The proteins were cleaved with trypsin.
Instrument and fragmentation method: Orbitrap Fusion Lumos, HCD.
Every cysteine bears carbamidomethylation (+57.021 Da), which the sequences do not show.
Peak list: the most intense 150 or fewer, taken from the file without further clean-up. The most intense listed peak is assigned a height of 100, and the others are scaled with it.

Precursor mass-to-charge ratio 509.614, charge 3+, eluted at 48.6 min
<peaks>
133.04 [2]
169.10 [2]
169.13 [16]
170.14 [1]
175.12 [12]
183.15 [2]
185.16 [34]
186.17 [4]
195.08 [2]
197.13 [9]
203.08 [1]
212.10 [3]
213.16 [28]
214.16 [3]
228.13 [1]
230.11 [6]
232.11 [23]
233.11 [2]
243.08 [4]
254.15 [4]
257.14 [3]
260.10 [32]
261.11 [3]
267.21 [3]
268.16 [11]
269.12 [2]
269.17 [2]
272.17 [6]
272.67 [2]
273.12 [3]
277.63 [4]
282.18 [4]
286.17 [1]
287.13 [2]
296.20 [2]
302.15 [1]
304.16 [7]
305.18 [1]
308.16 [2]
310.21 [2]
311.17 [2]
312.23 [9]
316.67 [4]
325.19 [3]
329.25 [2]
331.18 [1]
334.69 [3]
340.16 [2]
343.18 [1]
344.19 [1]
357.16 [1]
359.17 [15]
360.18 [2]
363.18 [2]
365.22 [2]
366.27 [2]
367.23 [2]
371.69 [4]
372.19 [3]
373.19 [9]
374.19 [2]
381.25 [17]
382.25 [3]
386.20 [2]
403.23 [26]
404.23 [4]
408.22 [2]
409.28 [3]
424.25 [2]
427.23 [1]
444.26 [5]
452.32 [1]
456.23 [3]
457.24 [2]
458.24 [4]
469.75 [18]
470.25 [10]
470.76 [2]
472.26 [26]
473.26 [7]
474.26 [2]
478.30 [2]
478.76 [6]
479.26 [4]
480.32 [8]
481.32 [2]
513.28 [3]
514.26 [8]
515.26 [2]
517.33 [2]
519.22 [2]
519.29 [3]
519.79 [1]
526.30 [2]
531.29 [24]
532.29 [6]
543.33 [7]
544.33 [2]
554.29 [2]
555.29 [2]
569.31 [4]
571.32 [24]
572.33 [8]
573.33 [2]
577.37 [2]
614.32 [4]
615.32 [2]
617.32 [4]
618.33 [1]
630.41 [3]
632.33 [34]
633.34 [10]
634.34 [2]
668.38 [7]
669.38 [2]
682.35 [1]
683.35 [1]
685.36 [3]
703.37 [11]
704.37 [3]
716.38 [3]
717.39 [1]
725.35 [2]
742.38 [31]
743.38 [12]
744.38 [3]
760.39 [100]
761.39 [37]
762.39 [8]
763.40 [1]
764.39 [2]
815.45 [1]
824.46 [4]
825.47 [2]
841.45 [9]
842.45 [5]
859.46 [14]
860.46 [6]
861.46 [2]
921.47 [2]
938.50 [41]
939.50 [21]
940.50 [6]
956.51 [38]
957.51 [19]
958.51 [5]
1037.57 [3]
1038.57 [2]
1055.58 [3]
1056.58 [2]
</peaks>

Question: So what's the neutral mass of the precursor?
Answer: From (m/z − 1.00728) × 3 we get 1525.820 Da.

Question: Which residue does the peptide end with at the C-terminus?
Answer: R (arginine).

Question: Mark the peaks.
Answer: 760.39 [y7] | 938.50 [y9-18] | 956.51 [y9] | 761.39 [y7 13C] | 185.16 [a2] | 632.33 [y5] | 260.10 [internal VC] | 742.38 [y7-18] | 213.16 [b2] | 472.26 [b4] | 403.23 [y3] | 571.32 [b5] | 531.29 [y4] | 232.11 [internal VC-28] | 939.50 [y9-18 13C] | 957.51 [y9 13C] | 469.75 [y9-18^2+] | 169.13 [internal VP-28] | 359.17 [internal VCV] | 859.46 [y8] | 743.38 [y7-18 13C] | 175.12 [y1] | 703.37 [y6] | 633.34 [y5 13C] | 470.25 [y9-18^2+ 13C] | 373.19 [internal LVC] | 197.13 [internal VP] | 841.45 [y8-18] | 312.23 [b3] | 762.39 [y7 13C2] | 572.33 [b5 13C] | 514.26 [y4-17] | 304.16 [y2] | 473.26 [b4 13C] | 668.38 [b6] | 543.33 [a5] | 532.29 [y4 13C] | 478.76 [y9^2+] | 860.46 [y8 13C] | 940.50 [y9-18 13C2] | 230.11 [internal TQ] | 958.51 [y9 13C2] | 842.45 [y8-18 13C] | 444.26 [a4] | 479.26 [y9^2+ 13C] | 254.15 [internal PVG] | 614.32 [y5-18] | 824.46 [b8] | 186.17 [a2 13C] | 404.23 [y3 13C] | 316.67 [y5^2+] | 371.69 [y7-18^2+] | 704.37 [y6 13C] | 685.36 [y6-18] | 1055.58 [y10] | 744.38 [y7-18 13C2] | 456.23 [internal VCVP] | 513.28 [y4-18] | 325.19 [internal PVGA] | 257.14 [y4-18^2+] | 212.10 [internal TQ-18] | 519.29 [y10-18^2+] | 261.11 [internal VC 13C] | 372.19 [y7-17^2+] | 1037.57 [y10-18] | 214.16 [b2 13C] | 386.20 [y3-17] | 470.76 [y9-18^2+ 13C2] | 669.38 [b6 13C] | 360.18 [internal VCV 13C] | 308.16 [y5-17^2+] | 287.13 [y2-17] | 133.04 [imm C(cam)] | 296.20 [internal VPV] | 573.33 [b5 13C2] | 544.33 [a5 13C] | 515.26 [y4-17 13C] | 374.19 [internal LVC 13C] | 1038.57 [y10-18 13C] | 1056.58 [y10 13C] | 634.34 [y5 13C2] | 861.46 [y8 13C2] | 233.11 [internal VC-28 13C] | 554.29 [internal PVGATQ] | 825.47 [b8 13C] | 519.79 [y10-18^2+ 13C] | 228.13 [internal QV] | 763.40 [y7 13C3] | 170.14 [internal VP-28 13C] | 343.18 [y6-18^2+] | 357.16 [internal CVP]

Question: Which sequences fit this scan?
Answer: VLVCVPVGATQVER
Match probability: 99%

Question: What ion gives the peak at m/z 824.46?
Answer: The ion b8 gives the peak at m/z 824.46; it corresponds to the first 8 residues (VLVCVPVG), charge 1+.

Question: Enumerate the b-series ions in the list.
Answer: b2, b3, b4, b5, b6 and b8.